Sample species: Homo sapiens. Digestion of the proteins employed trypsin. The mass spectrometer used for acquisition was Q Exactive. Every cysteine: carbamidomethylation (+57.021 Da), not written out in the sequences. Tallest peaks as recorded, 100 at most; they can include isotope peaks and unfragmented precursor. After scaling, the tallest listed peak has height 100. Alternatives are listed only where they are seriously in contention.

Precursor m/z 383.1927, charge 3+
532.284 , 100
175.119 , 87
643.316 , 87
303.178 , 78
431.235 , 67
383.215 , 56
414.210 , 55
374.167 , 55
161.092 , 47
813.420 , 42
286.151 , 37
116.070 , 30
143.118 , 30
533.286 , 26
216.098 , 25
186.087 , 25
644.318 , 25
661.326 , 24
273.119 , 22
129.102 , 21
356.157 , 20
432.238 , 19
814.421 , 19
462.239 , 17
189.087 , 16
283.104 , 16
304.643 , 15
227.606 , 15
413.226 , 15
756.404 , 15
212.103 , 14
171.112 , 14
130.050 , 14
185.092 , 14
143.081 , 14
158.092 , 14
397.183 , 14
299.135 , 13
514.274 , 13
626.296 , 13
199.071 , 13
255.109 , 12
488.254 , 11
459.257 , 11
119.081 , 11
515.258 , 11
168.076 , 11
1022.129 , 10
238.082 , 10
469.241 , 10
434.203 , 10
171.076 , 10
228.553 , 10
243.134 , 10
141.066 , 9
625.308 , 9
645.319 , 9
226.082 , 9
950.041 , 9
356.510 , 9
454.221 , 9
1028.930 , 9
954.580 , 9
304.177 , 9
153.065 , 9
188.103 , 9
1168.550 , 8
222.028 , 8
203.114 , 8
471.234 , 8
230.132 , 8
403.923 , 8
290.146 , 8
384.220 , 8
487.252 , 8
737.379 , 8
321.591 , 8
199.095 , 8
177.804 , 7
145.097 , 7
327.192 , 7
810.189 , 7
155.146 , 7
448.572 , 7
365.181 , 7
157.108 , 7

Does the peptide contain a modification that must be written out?
No, none to report.

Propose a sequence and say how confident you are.
TSQGLETQQR, 0.90

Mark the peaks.
532.28 y4
175.12 y1
643.32 y5-H2O
303.18 y2
431.24 y3
414.21 y3-NH3
374.17 b4
161.09 a2
813.42 y7-H2O
286.15 y2-NH3
143.12 int. GL-CO
533.29 y4 isotope
216.10 int. SQ
186.09 int. QG
644.32 y5-H2O isotope
661.33 y5
273.12 int. SQG
356.16 b4-H2O
432.24 y3 isotope
814.42 y7-H2O isotope
189.09 b2
413.23 y3-H2O
756.40 y6-H2O
171.11 int. GL
158.09 y1-NH3
299.14 b3-H2O
514.27 y4-H2O
255.11 int. SQG-H2O
459.26 a5
515.26 y4-NH3
469.24 b5-H2O
171.08 b2-H2O
243.13 int. LE
645.32 y5-H2O 2nd isotope
188.10 int. SQ-CO
487.25 b5
157.11 y1-H2O

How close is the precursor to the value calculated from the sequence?
The m/z should be 383.1949 in theory, so the error is -5.8 ppm.

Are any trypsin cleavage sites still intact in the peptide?
It has none.

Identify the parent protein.
Complement C3 (C3, Q2UVX4, Bos taurus), residues 646 to 655.